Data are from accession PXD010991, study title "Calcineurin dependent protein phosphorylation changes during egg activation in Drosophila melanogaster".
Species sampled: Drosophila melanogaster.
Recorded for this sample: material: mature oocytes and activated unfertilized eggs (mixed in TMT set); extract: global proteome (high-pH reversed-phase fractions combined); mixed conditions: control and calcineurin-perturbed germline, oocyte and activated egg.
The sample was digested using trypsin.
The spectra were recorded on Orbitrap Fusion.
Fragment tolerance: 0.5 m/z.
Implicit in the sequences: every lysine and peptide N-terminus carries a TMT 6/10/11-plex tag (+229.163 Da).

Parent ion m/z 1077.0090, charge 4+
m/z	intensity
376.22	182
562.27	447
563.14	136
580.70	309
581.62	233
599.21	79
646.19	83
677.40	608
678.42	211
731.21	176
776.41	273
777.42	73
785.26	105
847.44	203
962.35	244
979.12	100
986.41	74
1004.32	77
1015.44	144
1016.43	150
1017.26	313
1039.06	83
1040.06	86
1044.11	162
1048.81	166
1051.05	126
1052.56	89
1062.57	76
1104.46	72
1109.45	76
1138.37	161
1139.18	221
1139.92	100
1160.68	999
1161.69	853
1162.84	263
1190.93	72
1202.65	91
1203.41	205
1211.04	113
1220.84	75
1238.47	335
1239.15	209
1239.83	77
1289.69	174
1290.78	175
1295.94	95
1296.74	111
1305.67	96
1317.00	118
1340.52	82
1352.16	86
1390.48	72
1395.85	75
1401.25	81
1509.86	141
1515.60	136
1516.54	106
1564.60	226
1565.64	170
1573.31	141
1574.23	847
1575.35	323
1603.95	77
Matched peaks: y1 = 376.22; y3 = 562.27; y3 M+1 = 563.14; y9++ or b10++ = 580.70; y4 = 677.40; y4 M+1 = 678.42; b5 or y12++ = 731.21; y5 = 776.41; y5 M+1 = 777.42; y6 = 847.44; y7 = 962.35; y18++ = 1015.44; b16++ = 1016.43; parent-H3PO4++++ = 1052.56; b18++ = 1138.37; y9 = 1160.68; y9 M+1 = 1161.69; b20++ = 1202.65; b21++ = 1238.47; y10 = 1289.69; y10 M+1 = 1290.78; b22++ = 1295.94; y11 = 1390.48; y24-H3PO4++ = 1395.85; y23++ = 1401.25; b27++ = 1573.31; b14 = 1603.95
Rank 1: ASITENGGAEEESVAKEN(+0.98)GAADSS(+79.97)ATEPTDAVDGEK - 80%; else ASITEN(+0.98)GGAEEESVAKENGAADSS(+79.97)ATEPTDAVDGEK - 5%; else another sequence or form - 15%
Source protein: Anon1A4 (Df31, O16043) | Position in protein: 40-75 | Neutral mass: 4304.007 Da